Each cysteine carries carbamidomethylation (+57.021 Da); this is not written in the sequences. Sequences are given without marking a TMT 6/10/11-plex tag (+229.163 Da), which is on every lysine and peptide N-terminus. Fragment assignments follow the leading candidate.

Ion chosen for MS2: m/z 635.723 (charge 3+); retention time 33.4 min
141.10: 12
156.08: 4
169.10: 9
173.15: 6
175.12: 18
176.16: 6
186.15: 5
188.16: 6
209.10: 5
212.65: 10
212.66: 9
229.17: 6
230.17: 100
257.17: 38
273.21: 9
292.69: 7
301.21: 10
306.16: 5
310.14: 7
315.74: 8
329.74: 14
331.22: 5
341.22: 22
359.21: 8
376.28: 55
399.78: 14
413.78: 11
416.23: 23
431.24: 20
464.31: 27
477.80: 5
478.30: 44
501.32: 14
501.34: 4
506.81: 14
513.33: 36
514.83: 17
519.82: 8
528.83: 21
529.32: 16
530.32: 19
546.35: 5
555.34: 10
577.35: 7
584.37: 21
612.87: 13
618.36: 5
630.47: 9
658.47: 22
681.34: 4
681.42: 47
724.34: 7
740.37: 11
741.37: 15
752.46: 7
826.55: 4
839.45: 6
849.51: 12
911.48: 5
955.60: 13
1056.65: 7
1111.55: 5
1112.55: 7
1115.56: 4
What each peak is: 376.28 [y_1]; 513.33 [y_2]; 257.17 [y_2++]; 584.37 [y_3]; 292.69 [y_3++]; 681.42 [y_4]; 341.22 [y_4++]; 752.46 [y_5]; 849.51 [y_6]; 301.21 [b_1]; 658.47 [b_2]; 329.74 [b_2++]; 826.55 [b_4]; 413.78 [b_4++]; 955.60 [b_5]; 478.30 [b_5++]; 1056.65 [b_6]; 528.83 [b_6++]; 577.35 [b_7++]; 612.87 [b_8++]; 519.82 [b_6-H2O++]; 273.21 [a_1]; 630.47 [a_2]; 141.10 [int(PA-CO)]; 169.10 [int(PA)]; 209.10 [int(AH)]; 306.16 [int(PAH)]; 230.17 [cleaved tag]
Rank 1: AKPAETPAPAHK
Assignment confidence: 99%
PTMs: only the fixed ones
Molecular formula: C78[13C]12H148N19[15N]3O22
Bond coverage: 10 of 11
Protein match: Dihydrolipoyllysine-residue succinyltransferase component of 2-oxoglutarate dehydrogenase complex, mitochondrial (Dlst, Q9D2G2)
Position in protein: 154-165
Protein's organism: Mus musculus

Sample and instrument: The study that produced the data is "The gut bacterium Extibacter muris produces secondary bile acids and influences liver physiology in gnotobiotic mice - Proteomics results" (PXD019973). Source organism: Mus musculus. Peptides were generated by digestion with trypsin. Note that the instrument was Q Exactive HF.